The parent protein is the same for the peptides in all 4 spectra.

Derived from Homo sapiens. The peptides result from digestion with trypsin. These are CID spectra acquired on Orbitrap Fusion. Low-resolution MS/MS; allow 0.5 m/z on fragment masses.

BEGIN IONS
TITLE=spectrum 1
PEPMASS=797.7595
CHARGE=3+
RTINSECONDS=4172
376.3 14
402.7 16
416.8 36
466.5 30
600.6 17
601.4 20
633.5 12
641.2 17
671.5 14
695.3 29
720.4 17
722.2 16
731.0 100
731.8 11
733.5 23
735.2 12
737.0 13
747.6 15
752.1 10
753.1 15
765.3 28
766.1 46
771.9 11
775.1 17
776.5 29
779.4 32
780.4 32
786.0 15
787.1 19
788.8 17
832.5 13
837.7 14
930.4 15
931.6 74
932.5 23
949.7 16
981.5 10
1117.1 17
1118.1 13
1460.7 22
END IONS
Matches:
1) [+229.1629]-HSIQHVPGDIEQTSQEK[+229.1629] | 0.99
Fragment assignments: y1 = 376.3 | b5++ = 416.8 | b6++ = 466.5 | b9++ = 600.6 | y3 = 633.5 | b4 = 695.3 | y4 = 720.4 | y11++ = 731.0 | y12-NH3++ or y12-H2O++ = 771.9 | y12++ = 780.4 | b12++ = 786.0 | b5 = 832.5 | b6 = 931.6 | y11 = 1460.7

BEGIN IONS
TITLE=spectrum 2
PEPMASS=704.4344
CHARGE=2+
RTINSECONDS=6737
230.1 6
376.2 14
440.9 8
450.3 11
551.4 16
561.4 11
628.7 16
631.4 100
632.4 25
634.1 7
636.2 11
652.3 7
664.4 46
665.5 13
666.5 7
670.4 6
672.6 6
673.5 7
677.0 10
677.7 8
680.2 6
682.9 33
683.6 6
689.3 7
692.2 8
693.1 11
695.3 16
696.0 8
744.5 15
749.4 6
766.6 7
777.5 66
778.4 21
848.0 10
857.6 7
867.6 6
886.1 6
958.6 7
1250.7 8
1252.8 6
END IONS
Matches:
1) [+229.1629]-GYTLIPSAK[+229.1629] | 0.99
Fragment assignments: y1 = 376.2 | b2 = 450.3 | b3 = 551.4 | y8++ = 561.4 | y4 = 631.4 | y4 iso1 = 632.4 | b4 = 664.4 | b4 iso1 = 665.5 | precursor-H2O++ = 695.3 | y5 = 744.5 | a5 = 749.4 | b5 = 777.5 | b5 iso1 = 778.4 | y6 = 857.6 | y7 = 958.6

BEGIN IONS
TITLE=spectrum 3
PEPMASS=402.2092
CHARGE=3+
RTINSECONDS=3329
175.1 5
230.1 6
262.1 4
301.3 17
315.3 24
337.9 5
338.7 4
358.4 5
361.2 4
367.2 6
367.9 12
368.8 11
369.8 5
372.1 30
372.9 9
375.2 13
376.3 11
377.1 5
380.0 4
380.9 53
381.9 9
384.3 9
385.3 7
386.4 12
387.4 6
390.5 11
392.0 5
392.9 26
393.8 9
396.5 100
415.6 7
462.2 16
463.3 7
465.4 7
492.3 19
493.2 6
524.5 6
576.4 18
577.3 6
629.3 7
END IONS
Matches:
1) [+229.1629]-MMHNSLSR | 0.99
Fragment assignments: y1 = 175.1 | y2 = 262.1 | b3++ = 315.3 | b1 = 361.2 | b4++ = 372.1 | y3 = 375.2 | precursor-H2O+++ = 396.5 | b5++ = 415.6 | y4 = 462.2 | b2 = 492.3 | b2 iso1 = 493.2 | y5 = 576.4 | y5 iso1 = 577.3 | b3 = 629.3

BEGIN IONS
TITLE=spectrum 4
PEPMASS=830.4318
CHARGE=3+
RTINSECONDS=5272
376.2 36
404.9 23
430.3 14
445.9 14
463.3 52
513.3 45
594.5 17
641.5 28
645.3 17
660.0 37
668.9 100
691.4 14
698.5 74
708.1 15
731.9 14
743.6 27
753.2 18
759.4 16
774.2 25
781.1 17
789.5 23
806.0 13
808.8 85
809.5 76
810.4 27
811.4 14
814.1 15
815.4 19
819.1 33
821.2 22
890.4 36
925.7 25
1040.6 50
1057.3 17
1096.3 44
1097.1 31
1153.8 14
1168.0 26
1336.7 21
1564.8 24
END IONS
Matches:
1) [+229.1629]-SLSQGSTNSNMLDVQGGAHK[+229.1629] | 0.99
Fragment assignments: y1 = 376.2 | b2 = 430.3 | b7++ = 445.9 | y7++ = 463.3 | y2 = 513.3 | b10-H2O++ = 594.5 | y4 = 641.5 | b4 = 645.3 | b11-H2O++ = 660.0 | b11++ = 668.9 | y5 = 698.5 | y12++ = 743.6 | b13-H2O++ = 774.2 | b6 = 789.5 | y6-NH3 = 809.5 | y6-NH3 iso1 = 810.4 | b7 = 890.4 | y7 = 925.7 | y8 = 1040.6 | y9 = 1153.8 | b11 = 1336.7 | b13 = 1564.8

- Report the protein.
  Rap guanine nucleotide exchange factor 6 (RAPGEF6, Q8TEU7).